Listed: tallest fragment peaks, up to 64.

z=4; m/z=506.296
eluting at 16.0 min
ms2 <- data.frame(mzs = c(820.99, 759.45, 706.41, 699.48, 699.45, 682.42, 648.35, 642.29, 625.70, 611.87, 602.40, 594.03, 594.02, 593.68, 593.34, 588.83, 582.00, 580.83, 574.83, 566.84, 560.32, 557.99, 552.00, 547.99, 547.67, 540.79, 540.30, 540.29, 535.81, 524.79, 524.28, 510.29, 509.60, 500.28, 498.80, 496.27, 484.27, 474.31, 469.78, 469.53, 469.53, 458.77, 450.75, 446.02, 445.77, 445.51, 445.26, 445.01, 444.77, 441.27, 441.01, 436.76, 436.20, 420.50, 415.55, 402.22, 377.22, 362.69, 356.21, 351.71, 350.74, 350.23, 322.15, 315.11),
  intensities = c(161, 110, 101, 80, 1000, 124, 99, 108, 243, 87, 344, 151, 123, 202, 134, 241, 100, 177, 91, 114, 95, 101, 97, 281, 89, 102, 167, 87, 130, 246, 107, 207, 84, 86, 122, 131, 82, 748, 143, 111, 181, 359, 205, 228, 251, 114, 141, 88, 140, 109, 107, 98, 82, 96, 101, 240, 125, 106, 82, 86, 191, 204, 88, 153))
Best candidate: FPHKRPHFLYPKSRLV
Confidence: firm, 99%
Formula: C98H148N28O19
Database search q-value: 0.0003
Protein match: Clusterin (Clu, Q06890)
Protein positions: 210-225
Neutral mass: 2021.155 Da
Ion assignments:
350.23  y6^2
450.75  b7^2
469.53  y15^4
469.78  y15^4 iso1
474.31  y4
510.29  b4
524.28  b8^2
547.67  y13^3
580.83  b9^2
593.34  y14^3
593.68  y14^3 iso1
602.40  y5
625.70  y15^3
682.42  y6-NH3
699.45  y6
820.99  y13^2

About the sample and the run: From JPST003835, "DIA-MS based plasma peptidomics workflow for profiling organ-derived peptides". The biological material was derived from Mus musculus. Endogenous peptide extraction from mouse plasma (6 µL equivalent) and organs (400 µg equivalent); timsTOF HT LC-MS with DDA and DIA acquisition; some liver DDA runs compare precursor charge ranges 1-5 and 2-5. Experimental condition: material: kidney; extract: endogenous peptide extract. No protease was added before measurement. Spectra from timsTOF HT.